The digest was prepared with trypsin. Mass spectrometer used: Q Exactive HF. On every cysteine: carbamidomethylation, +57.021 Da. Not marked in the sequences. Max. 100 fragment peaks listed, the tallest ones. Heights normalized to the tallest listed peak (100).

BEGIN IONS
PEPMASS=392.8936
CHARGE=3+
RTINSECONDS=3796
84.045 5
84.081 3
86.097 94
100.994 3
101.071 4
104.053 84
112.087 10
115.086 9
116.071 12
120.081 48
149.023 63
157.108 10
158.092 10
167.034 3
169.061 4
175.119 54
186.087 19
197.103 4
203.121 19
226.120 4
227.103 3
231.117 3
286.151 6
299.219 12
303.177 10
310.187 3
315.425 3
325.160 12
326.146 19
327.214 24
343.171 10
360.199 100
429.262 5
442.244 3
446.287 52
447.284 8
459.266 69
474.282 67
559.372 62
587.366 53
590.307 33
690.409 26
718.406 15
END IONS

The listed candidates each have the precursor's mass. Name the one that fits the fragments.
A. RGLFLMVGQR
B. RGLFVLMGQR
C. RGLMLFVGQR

A fits best.

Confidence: 99%
Matched peaks:
Imm-Q-17	84.045
Imm-L/I	86.097
Imm-Q	101.071
Imm-M	104.053
Imm-R-17	112.087
Imm-F	120.081
y(1)-18	157.108
y(1)-17	158.092
y(1)	175.119
int(GQ)	186.087
b(2)-17	197.103
int(MV-28)	203.121
int(MV)	231.117
y(2)-17	286.151
a(3)	299.219
y(2)	303.177
b(3)-17	310.187
b(3)	327.214
y(3)-17	343.171
y(3)	360.199
y(4)-17	442.244
a(4)	446.287
y(4)	459.266
b(4)	474.282
a(5)	559.372
b(5)	587.366
y(5)	590.307
a(6)	690.409
b(6)	718.406